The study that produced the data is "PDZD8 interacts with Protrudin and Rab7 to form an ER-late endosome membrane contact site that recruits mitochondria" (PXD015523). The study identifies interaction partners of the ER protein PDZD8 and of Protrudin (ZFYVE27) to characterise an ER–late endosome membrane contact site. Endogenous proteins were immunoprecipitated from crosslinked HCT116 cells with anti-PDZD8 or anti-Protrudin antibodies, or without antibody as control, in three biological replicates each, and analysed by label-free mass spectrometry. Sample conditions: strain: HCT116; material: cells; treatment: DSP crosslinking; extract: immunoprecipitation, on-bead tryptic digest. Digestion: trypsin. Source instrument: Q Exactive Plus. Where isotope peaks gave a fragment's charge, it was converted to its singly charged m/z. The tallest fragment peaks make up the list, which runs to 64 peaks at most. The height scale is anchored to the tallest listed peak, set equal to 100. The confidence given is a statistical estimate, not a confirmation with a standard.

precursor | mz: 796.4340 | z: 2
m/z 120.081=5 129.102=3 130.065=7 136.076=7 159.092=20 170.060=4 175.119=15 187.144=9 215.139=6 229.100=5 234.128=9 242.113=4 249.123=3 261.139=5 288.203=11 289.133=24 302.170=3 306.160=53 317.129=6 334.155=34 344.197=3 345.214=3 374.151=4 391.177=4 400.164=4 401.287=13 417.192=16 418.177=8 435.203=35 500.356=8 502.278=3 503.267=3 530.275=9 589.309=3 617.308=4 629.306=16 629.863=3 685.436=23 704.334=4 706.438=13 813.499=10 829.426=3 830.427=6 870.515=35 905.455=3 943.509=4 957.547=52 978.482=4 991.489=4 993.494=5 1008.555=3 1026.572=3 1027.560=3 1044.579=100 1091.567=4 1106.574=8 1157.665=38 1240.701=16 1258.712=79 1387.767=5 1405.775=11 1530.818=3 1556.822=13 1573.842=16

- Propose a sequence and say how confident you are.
  WFTLSSGQGQVLLR
Confidence: 99%

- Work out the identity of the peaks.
  1044.579 y10; 1258.712 y12; 306.160 a2; 957.547 y9; 1157.665 y11; 435.203 b3; 870.515 y8; 334.155 b2; 685.436 y6; 159.092 immonium W; 417.192 b3-H2O; 1240.701 y12-H2O; 175.119 y1; 401.287 y3; 1405.775 y13; 288.203 y2; 813.499 y7; 530.275 b4-H2O; 187.144 internal TL-CO; 500.356 y4; 215.139 internal TL; 120.081 immonium F; 1387.767 y13-H2O; 704.334 b6-H2O; 617.308 b5-H2O; 629.863 y12++; 1027.560 y10-NH3; 249.123 internal FT; 1026.572 y10-H2O; 302.170 internal TLS

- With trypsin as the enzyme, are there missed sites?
  None present.

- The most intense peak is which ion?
  Peak at m/z 1044.579, assigned y10: the last 10 residues (SSGQGQVLLR), charge 1+.